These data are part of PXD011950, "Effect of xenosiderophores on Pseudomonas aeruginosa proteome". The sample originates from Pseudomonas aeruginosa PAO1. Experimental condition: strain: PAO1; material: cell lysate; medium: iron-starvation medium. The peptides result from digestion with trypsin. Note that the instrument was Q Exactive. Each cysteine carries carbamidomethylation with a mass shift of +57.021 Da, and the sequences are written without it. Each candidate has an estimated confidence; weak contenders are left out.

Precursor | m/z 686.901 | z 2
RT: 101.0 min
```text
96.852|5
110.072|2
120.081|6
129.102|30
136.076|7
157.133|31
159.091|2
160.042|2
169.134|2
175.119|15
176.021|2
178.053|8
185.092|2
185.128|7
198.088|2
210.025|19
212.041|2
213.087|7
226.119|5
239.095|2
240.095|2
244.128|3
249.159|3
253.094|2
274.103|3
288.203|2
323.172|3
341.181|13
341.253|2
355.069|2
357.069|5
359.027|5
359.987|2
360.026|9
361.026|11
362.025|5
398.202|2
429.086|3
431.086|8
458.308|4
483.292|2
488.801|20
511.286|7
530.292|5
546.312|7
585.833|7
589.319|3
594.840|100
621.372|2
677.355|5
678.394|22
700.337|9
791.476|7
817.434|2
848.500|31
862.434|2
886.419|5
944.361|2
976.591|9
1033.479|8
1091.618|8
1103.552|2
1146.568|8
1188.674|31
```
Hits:
#1 AIPDKGLGYGLLR - very strong
Molecular formula: C63H105N17O17
Theoretical neutral mass: 1371.7874 Da
Explained intensity: 63%
Bonds covered: 10 of 12
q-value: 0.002
Source protein: Probable non-ribosomal peptide synthetase (PA2402, Q9I179)
Protein positions: 3936-3948
Observed mass: 1371.787 Da
Order not shown by the fragments: A1-I2, G10-L11
Fragment annotation: y11^2 at 594.840 | y8 at 848.500 | a2 at 157.133 | y11 at 1188.674 | y6 at 678.394 | y9^2 at 488.801 | y1 at 175.119 | internal-PDK at 341.181 | y9 at 976.591 | y10 at 1091.618 | internal-PDKGL at 511.286 | y11-18^2 at 585.833 | y7 at 791.476 | internal-PD at 213.087 | b2 at 185.128 | y10^2 at 546.312 | imm. Y at 136.076 | y4 at 458.308 | internal-DK at 244.128 | internal-PD-28 at 185.092 | y5 at 621.372 | y2 at 288.203 | internal-PDKG at 398.202